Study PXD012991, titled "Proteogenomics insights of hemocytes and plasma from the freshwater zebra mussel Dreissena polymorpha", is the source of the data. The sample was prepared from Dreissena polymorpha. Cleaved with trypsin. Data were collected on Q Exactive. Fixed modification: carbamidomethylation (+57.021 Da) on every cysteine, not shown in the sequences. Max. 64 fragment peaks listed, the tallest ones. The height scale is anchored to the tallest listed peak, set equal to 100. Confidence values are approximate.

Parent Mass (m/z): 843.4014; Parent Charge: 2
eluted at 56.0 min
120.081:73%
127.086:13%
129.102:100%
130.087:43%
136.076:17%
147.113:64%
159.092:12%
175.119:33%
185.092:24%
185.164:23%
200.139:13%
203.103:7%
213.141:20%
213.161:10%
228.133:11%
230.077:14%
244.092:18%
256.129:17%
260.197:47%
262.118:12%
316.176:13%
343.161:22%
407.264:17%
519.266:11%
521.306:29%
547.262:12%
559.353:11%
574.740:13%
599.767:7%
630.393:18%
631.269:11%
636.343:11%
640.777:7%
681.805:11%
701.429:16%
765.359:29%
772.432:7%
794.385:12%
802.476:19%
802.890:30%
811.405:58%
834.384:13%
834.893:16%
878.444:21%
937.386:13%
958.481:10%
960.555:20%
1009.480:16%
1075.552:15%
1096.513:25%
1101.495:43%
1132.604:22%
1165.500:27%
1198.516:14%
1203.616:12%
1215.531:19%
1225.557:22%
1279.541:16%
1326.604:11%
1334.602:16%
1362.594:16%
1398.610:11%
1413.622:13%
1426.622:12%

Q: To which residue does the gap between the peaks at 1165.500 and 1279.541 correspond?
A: Observed 114.041, residue mass 114.043, matched to asparagine (N).

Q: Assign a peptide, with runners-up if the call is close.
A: QFRDM[Oxidation]ENIDNFLK
Estimated confidence: 99%

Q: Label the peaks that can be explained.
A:
120.081  imm(F)
129.102  y1-H2O
130.087  y1-NH3
147.113  y1
260.197  y2
343.161  NID internal
407.264  y3
519.266  a4
521.306  y4
547.262  b4
574.740  b9-NH3^2
631.269  b10-H2O^2
636.343  y5
811.405  precursor-CH4SO^2
834.384  precursor-H2O^2
834.893  precursor-NH3^2
937.386  b7
1101.495  b9-CH4SO
1165.500  b9
1279.541  b10
1398.610  a11
1426.622  b11
Probably co-isolated: LVQDVANNTNEEAGDGTTAATVLAR [z=3] - y1 175.119, b2 213.161, y5 559.353, y6 630.393, y7 701.429, y8 802.476, y10 960.555, y12 1132.604